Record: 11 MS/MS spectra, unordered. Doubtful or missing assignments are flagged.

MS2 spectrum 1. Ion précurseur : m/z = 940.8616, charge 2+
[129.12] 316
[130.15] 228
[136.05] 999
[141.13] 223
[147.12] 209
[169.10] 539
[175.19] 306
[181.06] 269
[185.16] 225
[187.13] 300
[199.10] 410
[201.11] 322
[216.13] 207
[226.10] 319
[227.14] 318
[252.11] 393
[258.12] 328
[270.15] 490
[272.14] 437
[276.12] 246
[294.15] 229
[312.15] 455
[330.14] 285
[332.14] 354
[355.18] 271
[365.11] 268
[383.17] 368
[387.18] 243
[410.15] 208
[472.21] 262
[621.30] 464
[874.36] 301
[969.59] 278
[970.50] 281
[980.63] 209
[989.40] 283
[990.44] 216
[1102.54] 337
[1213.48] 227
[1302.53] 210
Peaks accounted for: -
Peptide candidates: unidentified

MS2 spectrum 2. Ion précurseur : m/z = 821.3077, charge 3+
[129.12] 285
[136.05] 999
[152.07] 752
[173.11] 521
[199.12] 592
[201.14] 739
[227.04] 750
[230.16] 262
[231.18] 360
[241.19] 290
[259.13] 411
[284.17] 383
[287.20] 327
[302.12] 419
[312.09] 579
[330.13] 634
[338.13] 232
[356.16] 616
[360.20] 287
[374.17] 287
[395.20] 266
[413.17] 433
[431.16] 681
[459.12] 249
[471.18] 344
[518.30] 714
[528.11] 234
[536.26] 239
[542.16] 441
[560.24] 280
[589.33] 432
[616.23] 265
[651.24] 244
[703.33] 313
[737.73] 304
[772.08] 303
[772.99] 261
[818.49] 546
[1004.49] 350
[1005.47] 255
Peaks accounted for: -
Peptide candidates: none found

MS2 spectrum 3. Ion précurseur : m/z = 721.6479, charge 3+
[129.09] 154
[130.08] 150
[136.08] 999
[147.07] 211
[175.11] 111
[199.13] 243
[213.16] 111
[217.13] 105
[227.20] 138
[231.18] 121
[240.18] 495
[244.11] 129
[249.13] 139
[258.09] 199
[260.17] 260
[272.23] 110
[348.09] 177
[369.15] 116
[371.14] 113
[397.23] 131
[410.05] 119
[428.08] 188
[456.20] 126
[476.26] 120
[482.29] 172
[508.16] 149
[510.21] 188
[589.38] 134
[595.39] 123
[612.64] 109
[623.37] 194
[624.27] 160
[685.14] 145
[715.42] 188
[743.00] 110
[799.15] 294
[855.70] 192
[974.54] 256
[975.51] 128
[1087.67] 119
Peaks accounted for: -
Peptide candidates: unknown

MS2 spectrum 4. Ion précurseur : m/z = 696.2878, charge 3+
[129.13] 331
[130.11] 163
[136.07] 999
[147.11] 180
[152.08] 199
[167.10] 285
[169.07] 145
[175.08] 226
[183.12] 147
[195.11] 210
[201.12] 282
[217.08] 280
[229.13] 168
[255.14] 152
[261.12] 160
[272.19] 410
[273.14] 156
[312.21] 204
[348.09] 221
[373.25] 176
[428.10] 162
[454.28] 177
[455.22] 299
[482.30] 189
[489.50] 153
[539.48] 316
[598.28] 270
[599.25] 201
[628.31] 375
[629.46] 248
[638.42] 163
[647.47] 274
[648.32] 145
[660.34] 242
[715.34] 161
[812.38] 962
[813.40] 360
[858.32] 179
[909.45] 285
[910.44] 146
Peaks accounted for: -
Peptide candidates: unidentified

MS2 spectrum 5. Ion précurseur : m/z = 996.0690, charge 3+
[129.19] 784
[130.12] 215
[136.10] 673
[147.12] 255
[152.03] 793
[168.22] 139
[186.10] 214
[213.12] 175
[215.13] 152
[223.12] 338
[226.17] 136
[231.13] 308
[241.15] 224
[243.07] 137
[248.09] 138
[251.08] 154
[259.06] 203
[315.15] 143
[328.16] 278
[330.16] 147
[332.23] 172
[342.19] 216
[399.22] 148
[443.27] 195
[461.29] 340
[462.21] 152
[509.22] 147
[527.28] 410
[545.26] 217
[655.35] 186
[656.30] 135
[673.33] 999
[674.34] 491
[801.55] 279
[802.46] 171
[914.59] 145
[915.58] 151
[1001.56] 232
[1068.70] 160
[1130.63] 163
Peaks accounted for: -
Peptide candidates: none found

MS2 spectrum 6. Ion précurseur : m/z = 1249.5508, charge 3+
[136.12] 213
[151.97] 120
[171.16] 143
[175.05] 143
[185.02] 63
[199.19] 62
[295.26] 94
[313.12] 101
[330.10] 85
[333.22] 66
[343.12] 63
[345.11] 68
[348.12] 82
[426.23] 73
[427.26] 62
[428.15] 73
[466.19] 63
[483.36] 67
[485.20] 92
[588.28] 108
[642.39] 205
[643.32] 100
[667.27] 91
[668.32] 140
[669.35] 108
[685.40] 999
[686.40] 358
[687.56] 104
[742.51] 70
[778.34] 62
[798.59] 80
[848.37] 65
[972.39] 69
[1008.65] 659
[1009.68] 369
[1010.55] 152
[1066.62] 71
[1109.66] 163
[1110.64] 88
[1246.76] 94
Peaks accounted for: -
Peptide candidates: unidentified

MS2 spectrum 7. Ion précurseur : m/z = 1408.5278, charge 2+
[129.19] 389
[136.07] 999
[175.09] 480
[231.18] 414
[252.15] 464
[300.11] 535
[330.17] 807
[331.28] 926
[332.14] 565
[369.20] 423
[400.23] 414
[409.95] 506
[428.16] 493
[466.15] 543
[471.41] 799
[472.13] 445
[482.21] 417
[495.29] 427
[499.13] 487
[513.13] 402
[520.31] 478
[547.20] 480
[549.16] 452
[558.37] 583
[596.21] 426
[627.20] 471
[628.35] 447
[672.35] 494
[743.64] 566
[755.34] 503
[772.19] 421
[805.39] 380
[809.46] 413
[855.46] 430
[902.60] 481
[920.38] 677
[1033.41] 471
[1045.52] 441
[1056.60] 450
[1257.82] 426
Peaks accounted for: -
Peptide candidates: no reliable match

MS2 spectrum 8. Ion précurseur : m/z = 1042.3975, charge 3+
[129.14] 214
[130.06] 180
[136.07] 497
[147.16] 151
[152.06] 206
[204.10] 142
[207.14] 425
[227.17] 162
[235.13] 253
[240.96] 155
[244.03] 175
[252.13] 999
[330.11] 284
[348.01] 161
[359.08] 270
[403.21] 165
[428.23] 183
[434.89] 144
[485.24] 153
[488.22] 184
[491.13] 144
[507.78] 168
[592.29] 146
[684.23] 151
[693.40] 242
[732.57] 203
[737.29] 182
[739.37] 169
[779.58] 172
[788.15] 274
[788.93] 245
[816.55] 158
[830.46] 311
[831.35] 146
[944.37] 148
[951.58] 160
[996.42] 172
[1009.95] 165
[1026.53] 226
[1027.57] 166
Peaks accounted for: -
Peptide candidates: unknown

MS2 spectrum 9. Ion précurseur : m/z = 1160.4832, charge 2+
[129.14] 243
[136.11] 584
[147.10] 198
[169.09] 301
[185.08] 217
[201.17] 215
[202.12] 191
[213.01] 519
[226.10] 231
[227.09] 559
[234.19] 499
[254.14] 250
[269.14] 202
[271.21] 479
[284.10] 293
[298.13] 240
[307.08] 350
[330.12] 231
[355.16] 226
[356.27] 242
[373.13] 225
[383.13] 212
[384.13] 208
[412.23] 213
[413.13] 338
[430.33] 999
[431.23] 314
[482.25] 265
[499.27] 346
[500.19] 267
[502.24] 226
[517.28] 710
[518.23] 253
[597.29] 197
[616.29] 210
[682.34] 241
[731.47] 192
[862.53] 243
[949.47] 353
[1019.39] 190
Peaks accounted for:
y1 +K: 147.10
y2 +S: 234.19
y4 +PV: 430.33
y5 +S: 517.28
y6 +V: 616.29
y7 +D: 731.47
y8 +M: 862.53
y9 +S: 949.47
b2 +SN: 202.12
b4 +S(+79.97)L: 482.25
b5 +D: 597.29
y1-H2O: 129.14
y4-H2O: 412.23
b2-NH3: 185.08
b3-H3PO4: 271.21
b5-H3PO4: 499.27
y4 isotope: 431.23
y5 isotope: 518.23
Peptide candidates:
#1 SNS(+79.97)LDDSTEDVQSMDVSPVSK 0.35
#2 SNSLDDS(+79.97)TEDVQSMDVSPVSK 0.25
#3 SNSLDDST(+79.97)EDVQSMDVSPVSK 0.20
#4 S(+79.97)NSLDDSTEDVQSMDVSPVSK 0.10
Localization is not certain.

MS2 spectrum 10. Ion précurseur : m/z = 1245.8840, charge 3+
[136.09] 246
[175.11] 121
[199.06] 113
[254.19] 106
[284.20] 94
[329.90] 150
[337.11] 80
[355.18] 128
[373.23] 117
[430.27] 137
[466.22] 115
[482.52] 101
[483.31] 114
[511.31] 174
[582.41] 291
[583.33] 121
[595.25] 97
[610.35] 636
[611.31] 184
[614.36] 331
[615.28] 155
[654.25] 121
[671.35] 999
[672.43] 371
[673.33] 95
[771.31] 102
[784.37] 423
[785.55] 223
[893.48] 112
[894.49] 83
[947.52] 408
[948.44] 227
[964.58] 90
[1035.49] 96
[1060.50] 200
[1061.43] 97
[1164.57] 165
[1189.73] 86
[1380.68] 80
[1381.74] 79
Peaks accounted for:
y1 +R: 175.11
y3 +PT: 373.23
y4 +G: 430.27
y6 +PS: 614.36
y7 +G: 671.35
y8 +L: 784.37
y9 +Y: 947.52
y10 +L: 1060.50
y11 +E: 1189.73
y11 2+: 595.25
b2 +RP: 254.19
b5 +GTV: 511.31
b6 +V: 610.35
b9 +PGE: 893.48
b10 +A: 964.58
b11 +A: 1035.49
b12 +E: 1164.57
b14 +TD: 1380.68
y3-H2O: 355.18
y7-NH3: 654.25
a6: 582.41
immonium Y: 136.09
b6 isotope: 611.31
y6 isotope: 615.28
y7 isotope: 672.43
y8 isotope: 785.55
y9 isotope: 948.44
b14 isotope: 1381.74
Peptide candidates:
#1 RPGTVVPGEAAETDSELS(+79.97)ASSS(+79.97)EEELYLGPSGPTR 0.10
#2 RPGTVVPGEAAETDS(+79.97)ELSASSS(+79.97)EEELYLGPSGPTR 0.10
#3 RPGTVVPGEAAETDSELSAS(+79.97)SS(+79.97)EEELYLGPSGPTR 0.10
#4 RPGTVVPGEAAETDSELSASS(+79.97)S(+79.97)EEELYLGPSGPTR 0.10
Localization is not certain.

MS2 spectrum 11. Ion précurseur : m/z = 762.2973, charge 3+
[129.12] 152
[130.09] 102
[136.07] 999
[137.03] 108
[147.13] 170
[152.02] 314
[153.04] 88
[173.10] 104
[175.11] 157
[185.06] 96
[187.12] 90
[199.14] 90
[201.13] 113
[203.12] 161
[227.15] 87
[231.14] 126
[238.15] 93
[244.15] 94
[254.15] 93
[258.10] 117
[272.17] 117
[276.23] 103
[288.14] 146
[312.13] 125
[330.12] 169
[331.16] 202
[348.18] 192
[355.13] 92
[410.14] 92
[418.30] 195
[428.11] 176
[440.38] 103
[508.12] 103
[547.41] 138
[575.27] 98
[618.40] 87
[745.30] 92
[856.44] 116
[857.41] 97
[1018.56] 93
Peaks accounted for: -
Peptide candidates: unassigned

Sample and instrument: Sample species: Mus musculus. Spectrometer: Orbitrap Fusion Lumos. Fragment m/z values are accurate only to about 0.5.